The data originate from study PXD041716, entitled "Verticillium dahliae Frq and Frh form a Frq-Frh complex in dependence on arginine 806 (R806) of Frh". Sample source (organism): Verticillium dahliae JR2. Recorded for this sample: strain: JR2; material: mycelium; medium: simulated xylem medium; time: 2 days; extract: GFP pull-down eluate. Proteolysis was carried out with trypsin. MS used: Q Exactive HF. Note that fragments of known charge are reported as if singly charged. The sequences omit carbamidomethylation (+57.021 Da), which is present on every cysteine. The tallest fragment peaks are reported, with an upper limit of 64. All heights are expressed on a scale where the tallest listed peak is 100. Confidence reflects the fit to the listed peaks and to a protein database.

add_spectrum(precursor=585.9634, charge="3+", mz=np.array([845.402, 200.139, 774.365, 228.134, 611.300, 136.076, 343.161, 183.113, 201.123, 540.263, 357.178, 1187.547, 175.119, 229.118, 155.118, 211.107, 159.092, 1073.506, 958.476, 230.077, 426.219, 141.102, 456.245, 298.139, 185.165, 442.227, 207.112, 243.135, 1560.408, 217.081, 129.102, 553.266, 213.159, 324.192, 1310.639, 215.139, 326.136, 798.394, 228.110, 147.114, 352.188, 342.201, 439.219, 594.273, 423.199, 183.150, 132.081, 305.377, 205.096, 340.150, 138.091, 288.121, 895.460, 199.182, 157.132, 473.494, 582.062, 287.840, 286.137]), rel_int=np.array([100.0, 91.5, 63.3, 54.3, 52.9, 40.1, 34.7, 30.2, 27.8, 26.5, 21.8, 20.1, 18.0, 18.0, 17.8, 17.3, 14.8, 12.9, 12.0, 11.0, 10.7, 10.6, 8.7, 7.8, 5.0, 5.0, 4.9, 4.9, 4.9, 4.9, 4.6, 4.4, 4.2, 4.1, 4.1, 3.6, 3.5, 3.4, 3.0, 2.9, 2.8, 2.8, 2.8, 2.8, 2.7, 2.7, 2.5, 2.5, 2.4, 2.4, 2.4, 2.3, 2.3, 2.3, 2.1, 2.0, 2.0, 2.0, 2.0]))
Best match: NLEVLNDIAYANGGHR
Confidence: 99%
PTMs: none
Formula: C75H118N24O25
Precursor error: -0.9 ppm
Intensity explained: 82%
Bonds covered: 12 of 15
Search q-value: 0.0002
Observed mass: 1754.868 Da
Residues the ladder does not order: N1-L2, G13-H15
Matched peaks: {"175.119": "y1", "426.219": "y4", "540.263": "y5", "611.300": "y6", "774.365": "y7", "845.402": "y8", "423.199": "y8^2", "958.476": "y9", "1073.506": "y10", "1187.547": "y11", "594.273": "y11^2", "228.134": "b2", "357.178": "b3", "456.245": "b4", "798.394": "b7", "211.107": "b2-NH3", "340.150": "b3-NH3", "439.219": "b4-NH3", "200.139": "a2", "185.165": "internal VL-CO", "201.123": "internal EV-CO", "213.159": "internal VL", "215.139": "internal LE-CO", "229.118": "internal EV", "230.077": "internal ND", "243.135": "internal LE", "324.192": "internal LEV-H2O", "342.201": "internal LEV", "343.161": "internal LND", "442.227": "internal VLND", "136.076": "Y immonium"}